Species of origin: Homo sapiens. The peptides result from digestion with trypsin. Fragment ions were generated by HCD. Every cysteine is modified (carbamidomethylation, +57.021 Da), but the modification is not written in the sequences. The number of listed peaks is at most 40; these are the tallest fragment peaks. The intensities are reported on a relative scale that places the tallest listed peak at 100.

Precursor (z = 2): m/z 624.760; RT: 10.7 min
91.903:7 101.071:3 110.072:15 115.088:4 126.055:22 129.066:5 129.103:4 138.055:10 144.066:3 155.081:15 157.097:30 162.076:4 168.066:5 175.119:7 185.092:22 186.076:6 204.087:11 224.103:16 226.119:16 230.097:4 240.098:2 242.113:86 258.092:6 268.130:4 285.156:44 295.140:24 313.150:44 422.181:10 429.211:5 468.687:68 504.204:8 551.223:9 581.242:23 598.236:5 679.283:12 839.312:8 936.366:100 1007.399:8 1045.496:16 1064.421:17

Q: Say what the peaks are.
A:
| m/z | ion |
|---|---|
| 175.119 | y1 +R |
| 422.181 | y3 +CS |
| 551.223 | y4 +E |
| 679.283 | y5 +Q |
| 839.312 | y6 +C |
| 936.366 | y7 +P |
| 468.687 | y7 2+ |
| 1007.399 | y8 +A |
| 504.204 | y8 2+ |
| 1064.421 | y9 +G |
| 581.242 | y10 2+ +P |
| 185.092 | b2 +SP |
| 242.113 | b3 +G |
| 313.150 | b4 +A |
| 224.103 | b3-H2O |
| 295.140 | b4-H2O |
| 157.097 | a2 |
| 285.156 | a4 |
| 129.066 | int. GA |
| 155.081 | int. PG |
| 226.119 | int. PGA |
| 230.097 | int. PC-CO |
| 258.092 | int. PC |
| 101.071 | Imm-Q |

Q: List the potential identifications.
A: SPGAPCQECSR
Chance of being right: 99%

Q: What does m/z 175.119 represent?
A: m/z 175.119: y1, the last residue (R), charge 1+.

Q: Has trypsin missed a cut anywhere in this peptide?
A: No, none.

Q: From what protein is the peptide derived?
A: E3 ubiquitin-protein ligase RNF216 (RNF216, Q9NWF9), residues 719 to 729.